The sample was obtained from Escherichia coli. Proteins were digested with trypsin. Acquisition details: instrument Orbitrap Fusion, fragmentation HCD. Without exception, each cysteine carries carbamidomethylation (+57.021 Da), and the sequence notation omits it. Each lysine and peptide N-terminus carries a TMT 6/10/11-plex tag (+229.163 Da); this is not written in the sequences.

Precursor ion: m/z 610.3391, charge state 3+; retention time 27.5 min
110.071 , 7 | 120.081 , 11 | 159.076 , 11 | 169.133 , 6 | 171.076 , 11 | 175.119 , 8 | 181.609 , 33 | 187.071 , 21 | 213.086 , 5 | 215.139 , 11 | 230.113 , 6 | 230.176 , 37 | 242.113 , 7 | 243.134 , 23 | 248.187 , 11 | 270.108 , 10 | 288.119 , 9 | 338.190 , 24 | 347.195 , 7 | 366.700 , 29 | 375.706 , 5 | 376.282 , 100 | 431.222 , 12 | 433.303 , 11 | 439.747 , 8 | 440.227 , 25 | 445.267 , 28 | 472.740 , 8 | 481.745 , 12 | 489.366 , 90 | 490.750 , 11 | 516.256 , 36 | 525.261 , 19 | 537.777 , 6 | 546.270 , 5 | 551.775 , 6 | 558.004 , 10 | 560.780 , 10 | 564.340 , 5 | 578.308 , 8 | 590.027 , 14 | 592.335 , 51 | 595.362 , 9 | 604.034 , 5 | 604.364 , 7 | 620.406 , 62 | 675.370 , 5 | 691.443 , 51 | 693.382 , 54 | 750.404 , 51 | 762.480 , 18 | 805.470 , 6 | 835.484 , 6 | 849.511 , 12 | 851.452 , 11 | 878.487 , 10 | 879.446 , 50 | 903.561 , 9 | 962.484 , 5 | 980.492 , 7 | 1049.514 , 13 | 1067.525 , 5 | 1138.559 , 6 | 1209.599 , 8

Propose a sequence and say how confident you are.
SGAFTGETSAAMLK
Posterior probability: 99%

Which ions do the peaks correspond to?
120.081 imm(F), 159.076 TG internal, 187.071 GE internal, 230.113 SAA internal, 270.108 TGE-H2O internal, 288.119 TGE internal, 376.282 y1, 445.267 b3, 489.366 y2, 564.340 a4, 592.335 b4, 620.406 y3, 675.370 b5-H2O, 691.443 y4, 693.382 b5, 750.404 b6, 762.480 y5, 849.511 y6, 851.452 a7, 879.446 b7, 962.484 b8-H2O, 980.492 b8, 1049.514 b9-H2O, 1067.525 b9, 1138.559 b10, 1209.599 b11